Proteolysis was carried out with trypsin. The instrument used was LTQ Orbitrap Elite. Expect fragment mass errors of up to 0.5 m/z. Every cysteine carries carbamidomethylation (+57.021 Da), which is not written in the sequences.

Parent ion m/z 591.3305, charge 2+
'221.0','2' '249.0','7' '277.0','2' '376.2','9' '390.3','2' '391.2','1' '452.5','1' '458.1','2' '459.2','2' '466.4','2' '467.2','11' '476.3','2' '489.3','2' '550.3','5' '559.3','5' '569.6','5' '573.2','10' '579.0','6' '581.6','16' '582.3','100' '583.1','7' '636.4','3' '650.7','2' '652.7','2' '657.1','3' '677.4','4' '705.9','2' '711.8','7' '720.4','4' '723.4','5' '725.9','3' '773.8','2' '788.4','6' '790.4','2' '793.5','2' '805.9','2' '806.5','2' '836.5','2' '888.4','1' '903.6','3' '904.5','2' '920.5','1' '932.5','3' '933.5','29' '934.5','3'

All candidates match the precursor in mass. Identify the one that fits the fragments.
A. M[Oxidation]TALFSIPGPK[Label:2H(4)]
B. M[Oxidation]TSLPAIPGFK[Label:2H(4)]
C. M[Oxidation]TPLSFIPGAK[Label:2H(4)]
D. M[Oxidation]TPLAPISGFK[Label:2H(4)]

Answer: C
For the b and y ions, the match counts are 4 for A, 5 for B, 11 for C and 7 for D.

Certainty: 99%
Peak assignments: y4 at 376.2, y6 at 636.4, y7 at 723.4, y8 at 836.5, y9 at 933.5, y9(2+) at 467.2, b2 at 249.0, b4 at 459.2, b7 at 806.5, b8 at 903.6, b7-H2O at 788.4, a2 at 221.0, a9 at 932.5, precursor-H2O(2+) at 582.3, y9 13C at 934.5